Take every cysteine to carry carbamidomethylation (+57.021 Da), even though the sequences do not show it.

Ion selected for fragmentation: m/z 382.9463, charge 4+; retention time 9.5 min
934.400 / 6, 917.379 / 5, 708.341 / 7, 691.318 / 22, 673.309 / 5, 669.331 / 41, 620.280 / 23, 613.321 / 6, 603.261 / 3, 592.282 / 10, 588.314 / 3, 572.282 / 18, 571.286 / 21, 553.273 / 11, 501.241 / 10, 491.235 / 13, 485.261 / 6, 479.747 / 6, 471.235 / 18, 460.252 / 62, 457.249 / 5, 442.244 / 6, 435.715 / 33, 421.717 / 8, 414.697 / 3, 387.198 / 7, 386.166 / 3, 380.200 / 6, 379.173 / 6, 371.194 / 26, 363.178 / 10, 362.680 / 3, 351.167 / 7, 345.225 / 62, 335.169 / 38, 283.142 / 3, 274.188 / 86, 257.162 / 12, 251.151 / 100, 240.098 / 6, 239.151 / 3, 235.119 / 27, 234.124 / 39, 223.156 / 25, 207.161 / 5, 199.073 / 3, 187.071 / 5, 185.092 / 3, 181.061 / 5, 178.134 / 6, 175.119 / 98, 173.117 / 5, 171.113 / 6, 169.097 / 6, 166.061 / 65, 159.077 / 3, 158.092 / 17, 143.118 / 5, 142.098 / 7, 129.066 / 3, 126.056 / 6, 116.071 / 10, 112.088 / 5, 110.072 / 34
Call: IHPHQQEAQDAVR - 99%
Error: +1.2 ppm
Bond coverage: 11 of 12
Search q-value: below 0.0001
Protein: TPR repeat-containing protein (Pden_1829, A1B332)
Species: Paracoccus denitrificans
Observed mass: 1527.756 Da
Residues whose order the peaks leave open: P3-H4
Explained peaks:
- H immonium, 110.072
- R-NH3 immonium, 112.088
- internal-AV-CO, 143.118
- y(1)-NH3, 158.092
- internal-DA-CO, 159.077
- internal-AV, 171.113
- y(3)(2+), 173.117
- y(1), 175.119
- internal-DA, 187.071
- a(2), 223.156
- internal-HP, 235.119
- b(2), 251.151
- y(2)-NH3, 257.162
- y(2), 274.188
- y(3), 345.225
- b(6)-NH3(2+), 362.680
- internal-PHQ, 363.178
- b(6)(2+), 371.194
- internal-QQE, 386.166
- b(7)(2+), 435.715
- y(4)-H2O, 442.244
- y(4), 460.252
- b(8)(2+), 471.235
- b(4), 485.261
- internal-PHQQ, 491.235
- y(5)-NH3, 571.286
- y(5), 588.314
- b(5), 613.321
- internal-PHQQE, 620.280
- internal-PHQQEA, 691.318
- y(12)(2+), 708.341

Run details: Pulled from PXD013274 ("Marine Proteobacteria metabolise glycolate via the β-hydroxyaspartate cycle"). Organism of origin: Paracoccus denitrificans PD1222. Conditions of this sample: strain: PD1222; material: cells; time: mid-exponential phase; extract: SDS lysate, tryptic peptides (SP3). The proteins had been digested by trypsin. The mass spectrometer used for acquisition was Q Exactive.